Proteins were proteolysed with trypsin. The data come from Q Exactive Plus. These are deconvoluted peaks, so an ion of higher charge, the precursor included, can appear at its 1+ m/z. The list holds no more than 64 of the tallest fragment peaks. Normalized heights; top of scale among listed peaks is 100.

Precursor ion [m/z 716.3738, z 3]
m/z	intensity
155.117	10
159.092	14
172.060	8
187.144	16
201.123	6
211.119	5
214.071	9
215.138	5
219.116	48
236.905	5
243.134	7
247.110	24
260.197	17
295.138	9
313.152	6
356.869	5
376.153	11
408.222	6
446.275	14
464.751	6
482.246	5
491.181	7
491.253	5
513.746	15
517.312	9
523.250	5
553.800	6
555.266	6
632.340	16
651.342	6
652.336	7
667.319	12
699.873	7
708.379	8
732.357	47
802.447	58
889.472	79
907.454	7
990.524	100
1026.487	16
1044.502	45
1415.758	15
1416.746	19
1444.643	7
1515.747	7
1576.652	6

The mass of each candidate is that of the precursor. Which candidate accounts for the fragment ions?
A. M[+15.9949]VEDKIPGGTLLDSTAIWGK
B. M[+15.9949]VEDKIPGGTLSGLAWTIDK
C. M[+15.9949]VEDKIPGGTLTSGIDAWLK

Option C. Matched b and y fragment ions: 8 for A, 8 for B and 14 for C.

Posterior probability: 99%
Matched peaks: 159.092 Imm-W, 187.144 int TL-28, 215.138 int TL, 219.116 a2, 247.110 b2, 260.197 y2, 313.152 int PGGT, 376.153 b3, 446.275 y3, 491.181 b4, 513.746 b10-18^2, 517.312 y4, 632.340 y5, 651.342 y13-17^2, 708.379 y14^2, 732.357 b6, 802.447 y7, 889.472 y8, 990.524 y9, 1026.487 b10-18, 1044.502 b10, 1415.758 y14